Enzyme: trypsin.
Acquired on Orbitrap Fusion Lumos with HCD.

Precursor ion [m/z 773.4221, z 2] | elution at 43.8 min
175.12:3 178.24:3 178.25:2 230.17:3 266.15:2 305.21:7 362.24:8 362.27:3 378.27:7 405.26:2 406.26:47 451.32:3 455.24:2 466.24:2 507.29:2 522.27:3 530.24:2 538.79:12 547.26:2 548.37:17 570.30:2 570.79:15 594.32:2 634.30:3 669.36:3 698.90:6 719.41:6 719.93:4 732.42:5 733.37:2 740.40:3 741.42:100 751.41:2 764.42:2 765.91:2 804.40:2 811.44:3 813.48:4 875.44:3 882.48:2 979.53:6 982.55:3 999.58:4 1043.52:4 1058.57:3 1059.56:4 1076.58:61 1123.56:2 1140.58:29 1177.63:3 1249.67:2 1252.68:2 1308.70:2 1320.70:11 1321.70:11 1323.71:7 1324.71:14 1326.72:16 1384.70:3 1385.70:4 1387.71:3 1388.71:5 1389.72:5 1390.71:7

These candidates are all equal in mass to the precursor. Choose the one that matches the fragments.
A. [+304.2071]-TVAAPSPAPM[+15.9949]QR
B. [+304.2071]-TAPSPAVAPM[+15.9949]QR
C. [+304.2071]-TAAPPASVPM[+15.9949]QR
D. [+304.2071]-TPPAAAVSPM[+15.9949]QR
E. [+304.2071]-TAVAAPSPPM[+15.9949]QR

Option D.

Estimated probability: 99%
Peak identities: 175.12 (y1), 266.15 (int(PPA)), 305.21 (intact tag), 378.27 (a1), 406.26 (b1), 507.29 (int(PPAAAV)), 522.27 (y10^2), 530.24 (y4-NH3), 538.79 (y11-CH4SO^2), 547.26 (y4), 570.30 (y5-CH4SO), 570.79 (y11^2), 634.30 (y5), 669.36 (y6-CH4SO), 733.37 (y6), 740.40 (y7-CH4SO), 741.42 (parent-CH4SO^2), 764.42 (parent-H2O^2), 804.40 (y7), 811.44 (y8-CH4SO), 813.48 (b6), 875.44 (y8), 882.48 (y9-CH4SO), 979.53 (y10-CH4SO), 999.58 (b8), 1043.52 (y10), 1076.58 (y11-CH4SO), 1123.56 (y11-NH3), 1140.58 (y11)